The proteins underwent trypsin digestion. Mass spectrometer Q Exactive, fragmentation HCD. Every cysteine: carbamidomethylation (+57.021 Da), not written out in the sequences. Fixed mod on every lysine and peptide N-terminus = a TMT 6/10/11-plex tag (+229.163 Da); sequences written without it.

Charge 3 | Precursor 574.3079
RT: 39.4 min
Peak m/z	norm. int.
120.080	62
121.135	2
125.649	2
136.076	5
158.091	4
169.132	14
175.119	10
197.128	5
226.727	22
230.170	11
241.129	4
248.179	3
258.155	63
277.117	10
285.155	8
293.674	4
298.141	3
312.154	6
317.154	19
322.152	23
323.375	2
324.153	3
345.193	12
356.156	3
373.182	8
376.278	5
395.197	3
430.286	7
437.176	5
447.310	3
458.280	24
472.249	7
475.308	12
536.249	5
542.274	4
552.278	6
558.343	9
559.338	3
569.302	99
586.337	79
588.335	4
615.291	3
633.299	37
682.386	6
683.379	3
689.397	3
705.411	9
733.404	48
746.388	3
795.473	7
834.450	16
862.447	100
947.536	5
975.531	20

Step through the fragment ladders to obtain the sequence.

For precursor m/z 574.3079 and charge 3+: neutral mass 1719.902 Da.

The y-ion series, read from the C-terminus, with a start of 19.018 (water plus a proton):
y1 175.119: +156.101 = R
y2 322.152: +147.033 = M(+15.99)
y3 437.176: +115.024 = D
y4 536.249: +99.073 = V
y5 633.299: +97.050 = P
y6 746.388: +113.089 = L/I
Step from the last y ion to MH+: 974.52 = residues not identified by this step

The b series goes from the N-terminus, and its starting value is a proton (1.007):
b1 345.193: +344.186 = D with the terminal +229.16
b2 458.280: +113.087 = L/I
b3 586.337: +128.057 = Q
b4 733.404: +147.067 = F
b5 862.447: +129.043 = E
b6 975.531: +113.084 = L/I

With a calculated mass of 1719.907 Da, DLQFELIPVDM[Oxidation]R is the matched peptide. The masses do not tell L from I, so that choice is not read from the ladders.

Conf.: almost certain, 99%
Fragment matches: imm. F (120.080), y1-NH3+ (158.091), PV-CO internal (169.132), y1+ (175.119), PV internal (197.128), intact tag (230.170), y2-CH4SO+ (258.155), FE internal (277.117), y5-CH4SO++ (285.155), PVD internal (312.154), y5++ (317.154), y2+ (322.152), b1+ (345.193), y3-CH4SO+ (373.182), a2+ (430.286), y3+ (437.176), b2+ (458.280), y4-CH4SO+ (472.249), y4+ (536.249), a3+ (558.343), a3+ iso1 (559.338), y5-CH4SO+ (569.302), b3+ (586.337), y5-H2O+ (615.291), y5+ (633.299), y6-CH4SO+ (682.386), y6-CH4SO+ iso1 (683.379), a4+ (705.411), b4+ (733.404), y6+ (746.388), y7-CH4SO+ (795.473), a5+ (834.450), b5+ (862.447), a6+ (947.536), b6+ (975.531)